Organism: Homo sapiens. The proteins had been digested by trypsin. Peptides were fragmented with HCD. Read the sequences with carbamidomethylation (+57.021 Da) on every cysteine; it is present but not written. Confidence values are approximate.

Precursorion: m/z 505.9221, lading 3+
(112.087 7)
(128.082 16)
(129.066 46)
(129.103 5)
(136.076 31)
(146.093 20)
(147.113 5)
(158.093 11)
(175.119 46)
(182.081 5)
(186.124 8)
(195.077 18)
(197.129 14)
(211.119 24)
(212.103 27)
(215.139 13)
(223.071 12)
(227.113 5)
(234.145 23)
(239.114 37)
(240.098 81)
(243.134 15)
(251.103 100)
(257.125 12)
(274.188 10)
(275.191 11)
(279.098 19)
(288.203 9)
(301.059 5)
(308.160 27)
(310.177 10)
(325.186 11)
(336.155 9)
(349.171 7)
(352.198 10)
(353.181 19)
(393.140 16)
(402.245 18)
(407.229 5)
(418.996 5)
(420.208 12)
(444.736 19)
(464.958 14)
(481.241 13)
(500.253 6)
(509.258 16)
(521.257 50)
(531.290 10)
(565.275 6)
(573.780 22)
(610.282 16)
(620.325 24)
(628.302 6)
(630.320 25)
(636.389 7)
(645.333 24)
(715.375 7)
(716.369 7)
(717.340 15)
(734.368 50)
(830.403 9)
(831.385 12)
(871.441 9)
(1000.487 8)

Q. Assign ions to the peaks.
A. 112.087 = immonium R-NH3, 158.093 = y1-NH3+, 175.119 = y1+, 239.114 = b2-H2O+, 240.098 = b2-NH3+, 257.125 = b2+, 288.203 = y2+, 352.198 = b3-H2O+, 353.181 = b3-NH3+, 402.245 = y3+, 444.736 = y7++, 481.241 = b4-H2O+, 509.258 = y8++, 531.290 = y4+, 573.780 = y9++, 610.282 = b5-H2O+, 630.320 = y10++, 645.333 = y5+, 1000.487 = y8-NH3+

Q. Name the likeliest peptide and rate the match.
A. QQLEESRNENLR
Assignment confidence: 99%

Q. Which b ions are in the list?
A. b2.

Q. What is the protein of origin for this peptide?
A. Centriole and centriolar satellite protein OFD1 (OFD1, O75665), residues 456 to 467.

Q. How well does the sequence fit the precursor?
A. The m/z should be 505.9219 in theory, so the error is +0.5 ppm.

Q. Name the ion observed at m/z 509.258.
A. The ion observed at m/z 509.258 is y8++. It represents the last 8 residues (ESRNENLR), charge 2+.